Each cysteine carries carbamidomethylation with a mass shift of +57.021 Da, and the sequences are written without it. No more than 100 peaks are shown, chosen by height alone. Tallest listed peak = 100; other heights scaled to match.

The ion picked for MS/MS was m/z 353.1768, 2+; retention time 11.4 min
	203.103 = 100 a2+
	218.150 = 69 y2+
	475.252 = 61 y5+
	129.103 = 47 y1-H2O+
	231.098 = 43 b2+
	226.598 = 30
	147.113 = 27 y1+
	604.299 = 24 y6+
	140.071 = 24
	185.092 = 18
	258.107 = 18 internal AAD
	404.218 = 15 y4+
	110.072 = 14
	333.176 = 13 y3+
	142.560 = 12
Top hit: TEAADAK [confident]
Modified residues: none
Chemical formula: C28H48N8O13
Precursor mass error: +7.0 ppm
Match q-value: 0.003
Neutral mass: 704.339 Da
Residues whose order the peaks leave open: none

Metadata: Source species: Arabidopsis thaliana. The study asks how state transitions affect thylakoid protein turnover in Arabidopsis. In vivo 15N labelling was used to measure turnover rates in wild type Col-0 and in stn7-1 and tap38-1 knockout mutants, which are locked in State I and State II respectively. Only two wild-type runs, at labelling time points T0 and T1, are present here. Conditions of this sample: strain: Col-0; genotype: wild type; treatment: 15N metabolic labelling. The protease here was trypsin. Mass spectrometer: Orbitrap Exploris 240. Fragmentation method: HCD.